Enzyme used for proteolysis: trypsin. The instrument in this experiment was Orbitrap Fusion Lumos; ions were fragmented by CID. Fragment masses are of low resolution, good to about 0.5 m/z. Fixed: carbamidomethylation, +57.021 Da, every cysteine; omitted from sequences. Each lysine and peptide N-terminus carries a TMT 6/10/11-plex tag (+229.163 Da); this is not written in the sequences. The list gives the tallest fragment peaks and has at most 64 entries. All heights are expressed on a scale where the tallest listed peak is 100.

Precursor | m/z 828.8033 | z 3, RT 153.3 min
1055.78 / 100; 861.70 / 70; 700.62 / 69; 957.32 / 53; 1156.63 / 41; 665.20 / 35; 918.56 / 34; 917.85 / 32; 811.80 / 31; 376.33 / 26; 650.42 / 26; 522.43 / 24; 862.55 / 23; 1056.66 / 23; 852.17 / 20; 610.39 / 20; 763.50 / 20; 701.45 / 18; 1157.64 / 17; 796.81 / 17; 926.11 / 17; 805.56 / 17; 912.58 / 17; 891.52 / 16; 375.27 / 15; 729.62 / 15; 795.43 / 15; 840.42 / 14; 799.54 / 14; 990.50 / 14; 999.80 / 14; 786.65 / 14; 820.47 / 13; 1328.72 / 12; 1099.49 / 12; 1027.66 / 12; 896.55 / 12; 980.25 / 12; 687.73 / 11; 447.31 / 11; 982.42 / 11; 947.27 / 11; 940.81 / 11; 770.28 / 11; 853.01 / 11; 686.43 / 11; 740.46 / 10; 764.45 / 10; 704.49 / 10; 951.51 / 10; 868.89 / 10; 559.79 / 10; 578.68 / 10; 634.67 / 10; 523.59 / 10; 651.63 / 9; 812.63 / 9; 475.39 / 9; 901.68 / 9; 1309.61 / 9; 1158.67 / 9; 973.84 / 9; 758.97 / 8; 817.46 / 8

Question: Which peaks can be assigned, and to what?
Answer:
375.27: y3
522.43: y4
650.42: y5
763.50: y6
862.55: y7
990.50: y8
1328.72: y11
665.20: y11(2+)
729.62: y12(2+)
957.32: y16(2+)
686.43: b5
799.54: b6
912.58: b7
1027.66: b8
1156.63: b9
811.80: b13(2+)
861.70: b14(2+)
917.85: b15(2+)
982.42: b16(2+)
1055.78: b17(2+)
523.59: y4 M+1
764.45: y6 M+1
1157.64: b9 M+1

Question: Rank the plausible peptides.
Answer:
1) LTGANIIDEPLQQVIQFSLR 0.99